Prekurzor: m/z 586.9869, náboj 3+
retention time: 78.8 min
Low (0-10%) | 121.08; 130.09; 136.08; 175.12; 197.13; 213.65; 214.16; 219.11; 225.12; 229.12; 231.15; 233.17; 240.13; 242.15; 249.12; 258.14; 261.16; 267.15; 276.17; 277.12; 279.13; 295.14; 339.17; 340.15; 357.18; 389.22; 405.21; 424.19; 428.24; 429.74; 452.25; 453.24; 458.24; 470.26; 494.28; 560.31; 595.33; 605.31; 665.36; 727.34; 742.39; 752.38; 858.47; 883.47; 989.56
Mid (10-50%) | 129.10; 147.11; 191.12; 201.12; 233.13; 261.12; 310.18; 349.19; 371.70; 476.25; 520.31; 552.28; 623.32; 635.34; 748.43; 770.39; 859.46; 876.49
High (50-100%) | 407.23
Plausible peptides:
  (carb)-ELEAQRLQEVSAKSK - 0.30
Fragment assignments: y1 147.11, y5 520.31, y7 748.43, y8 876.49, y9 989.56, b6 770.39, b7 883.47, y1-H2O 129.10, y1-NH3 130.09, y8-NH3 859.46, y8-H2O++ 429.74, b6-H2O 752.38, a2 258.14, a6 742.39

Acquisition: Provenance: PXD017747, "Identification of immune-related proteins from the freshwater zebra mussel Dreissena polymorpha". Derived from Dreissena polymorpha. Peptides were produced with trypsin as the protease. Instrument: Q Exactive HF.